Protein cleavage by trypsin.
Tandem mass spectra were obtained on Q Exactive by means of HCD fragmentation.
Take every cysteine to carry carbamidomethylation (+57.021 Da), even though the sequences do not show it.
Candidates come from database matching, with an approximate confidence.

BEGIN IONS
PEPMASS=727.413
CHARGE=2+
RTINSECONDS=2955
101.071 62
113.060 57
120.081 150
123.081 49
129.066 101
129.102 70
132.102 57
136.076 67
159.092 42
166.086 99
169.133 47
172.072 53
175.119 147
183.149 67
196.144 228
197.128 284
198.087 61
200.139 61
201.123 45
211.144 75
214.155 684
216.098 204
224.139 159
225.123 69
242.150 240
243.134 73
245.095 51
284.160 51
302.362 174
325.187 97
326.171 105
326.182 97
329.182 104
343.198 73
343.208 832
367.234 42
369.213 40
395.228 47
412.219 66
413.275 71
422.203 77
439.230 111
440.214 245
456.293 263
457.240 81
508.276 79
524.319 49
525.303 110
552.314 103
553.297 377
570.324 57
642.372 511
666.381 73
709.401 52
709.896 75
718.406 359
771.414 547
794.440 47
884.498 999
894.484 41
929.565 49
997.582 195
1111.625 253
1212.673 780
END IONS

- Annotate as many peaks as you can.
  175.119: y1, 343.208: y3, 456.293: y4, 642.372: y5, 771.414: y6, 884.498: y7, 997.582: y8, 1212.673: y10, 242.150: b2, 343.198: b3, 457.240: b4, 570.324: b5, 326.182: y3-17, 224.139: b2-18, 225.123: b2-17, 325.187: b3-18, 326.171: b3-17, 439.230: b4-18, 440.214: b4-17, 552.314: b5-18, 553.297: b5-17, 666.381: b6-17, 794.440: b7-18, 101.071: a1, 214.155: a2, 718.406: prec-18^2, 183.149: int. IP-28, 198.087: int. TN-18, 211.144: int. IP, 216.098: int. TN, 243.134: int. LE, 329.182: int. ITN, 159.092: W immonium

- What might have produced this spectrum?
  QITNILEWIPAR
Estimated confidence: 99%

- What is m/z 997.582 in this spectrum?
  The ion observed at m/z 997.582 is y8. It represents the last 8 residues (ILEWIPAR), charge 1+.

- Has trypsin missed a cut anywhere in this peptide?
  Zero missed sites.

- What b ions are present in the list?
  b2, b3, b4 and b5.

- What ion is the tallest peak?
  At m/z 884.498 the ion is y7, which denotes the last 7 residues (LEWIPAR), charge 1+.